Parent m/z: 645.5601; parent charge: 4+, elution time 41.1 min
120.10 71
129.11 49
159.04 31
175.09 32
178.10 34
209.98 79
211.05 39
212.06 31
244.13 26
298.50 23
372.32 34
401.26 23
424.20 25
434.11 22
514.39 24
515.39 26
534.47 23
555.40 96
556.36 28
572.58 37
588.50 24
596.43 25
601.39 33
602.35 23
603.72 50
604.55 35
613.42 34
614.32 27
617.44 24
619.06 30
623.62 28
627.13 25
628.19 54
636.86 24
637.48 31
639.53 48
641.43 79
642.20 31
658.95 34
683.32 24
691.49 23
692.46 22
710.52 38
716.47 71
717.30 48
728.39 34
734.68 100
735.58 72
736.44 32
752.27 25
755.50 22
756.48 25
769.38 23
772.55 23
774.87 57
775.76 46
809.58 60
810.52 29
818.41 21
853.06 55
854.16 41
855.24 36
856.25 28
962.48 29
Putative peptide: KPSQLSSFSWDNCDEGKDPAVIR
Confidence in the match: high
Lower-ranked matches: none
Molecular formula: C111H171N31O38S | Mass error: -0.4 ppm | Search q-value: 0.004 | Source protein: Ganglioside GM2 activator (GM2A, P17900) | Protein's organism: Homo sapiens | Measured neutral mass: 2578.211 Da
Assigned peaks: 120.10 -> imm F | 159.04 -> imm W | 175.09 -> y1 | 424.20 -> b4-NH3 | 555.40 -> y5 | 556.36 -> y5+i | 637.48 -> b17³⁺ | 658.95 -> y12²⁺ | 716.47 -> y13²⁺ | 728.39 -> b7 | 756.48 -> y20³⁺ | 809.58 -> y14²⁺ | 853.06 -> y15²⁺ | 962.48 -> b9

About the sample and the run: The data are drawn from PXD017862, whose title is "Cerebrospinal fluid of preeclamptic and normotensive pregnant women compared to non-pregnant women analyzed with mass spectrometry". The biological material was derived from Homo sapiens. The sample: material: cerebrospinal fluid. Peptides were produced with trypsin as the protease. Fragment spectra were generated by HCD and measured on Orbitrap Fusion Lumos. Fragment masses are of low resolution, good to about 0.5 m/z.